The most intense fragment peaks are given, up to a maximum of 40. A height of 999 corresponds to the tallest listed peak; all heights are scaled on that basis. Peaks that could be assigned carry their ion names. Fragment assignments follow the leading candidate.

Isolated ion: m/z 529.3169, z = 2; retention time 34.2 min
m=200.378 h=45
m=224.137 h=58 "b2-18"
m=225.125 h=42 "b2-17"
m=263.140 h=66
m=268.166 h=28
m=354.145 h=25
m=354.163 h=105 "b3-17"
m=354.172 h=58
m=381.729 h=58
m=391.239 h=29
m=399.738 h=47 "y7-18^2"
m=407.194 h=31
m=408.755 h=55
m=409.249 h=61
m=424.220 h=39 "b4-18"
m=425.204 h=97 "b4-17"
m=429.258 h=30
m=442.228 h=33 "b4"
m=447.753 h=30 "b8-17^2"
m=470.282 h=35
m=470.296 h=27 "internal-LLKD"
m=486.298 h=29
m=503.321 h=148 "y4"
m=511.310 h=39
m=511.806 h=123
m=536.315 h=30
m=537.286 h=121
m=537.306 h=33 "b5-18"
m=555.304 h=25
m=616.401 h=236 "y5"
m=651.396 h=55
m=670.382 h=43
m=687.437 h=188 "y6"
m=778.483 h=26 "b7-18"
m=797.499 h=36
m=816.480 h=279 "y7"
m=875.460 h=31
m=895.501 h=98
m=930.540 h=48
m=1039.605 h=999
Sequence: QLEALLKDK [very high, 99%]
Modified residues: none | Molecular formula: C47H84N12O15 | Precursor error: +1.3 ppm | Intensity explained: 39% | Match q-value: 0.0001 | From protein: Alanine--tRNA ligase (alaS, A5FIP9) | Position in protein: 751-759 | Organism: Flavobacterium johnsoniae | Measured neutral mass: 1056.619 Da

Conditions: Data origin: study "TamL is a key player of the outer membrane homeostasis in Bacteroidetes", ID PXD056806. The origin of the sample is Flavobacterium johnsoniae. Conditions of this sample: medium: CYE medium. Peptides were generated by digestion with trypsin. Acquisition instrument: timsTOF Pro.